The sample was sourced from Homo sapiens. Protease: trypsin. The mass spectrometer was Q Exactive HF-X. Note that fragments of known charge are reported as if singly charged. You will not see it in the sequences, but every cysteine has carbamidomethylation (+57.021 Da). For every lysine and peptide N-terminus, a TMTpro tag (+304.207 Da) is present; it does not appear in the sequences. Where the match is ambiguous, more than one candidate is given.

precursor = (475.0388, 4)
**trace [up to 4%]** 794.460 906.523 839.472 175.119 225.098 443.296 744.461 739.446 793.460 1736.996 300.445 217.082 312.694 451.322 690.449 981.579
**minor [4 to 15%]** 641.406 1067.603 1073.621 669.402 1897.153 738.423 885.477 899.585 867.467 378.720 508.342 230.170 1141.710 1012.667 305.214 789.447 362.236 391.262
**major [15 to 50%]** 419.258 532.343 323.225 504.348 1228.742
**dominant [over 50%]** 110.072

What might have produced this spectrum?
LNHSEKEK, 95%

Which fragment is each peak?
y1 = 451.322, y3 = 1012.667, y4 = 1141.710, y5 = 1228.742, b2 = 532.343, b3 = 669.402, b4^2 = 378.720, b5 = 885.477, b4-18 = 738.423, b5-18 = 867.467, a2 = 504.348, a3 = 641.406, int. SE = 217.082, int. HS = 225.098, imm(H) = 110.072, cleaved tag = 305.214

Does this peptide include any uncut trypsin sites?
1 altogether: after K6.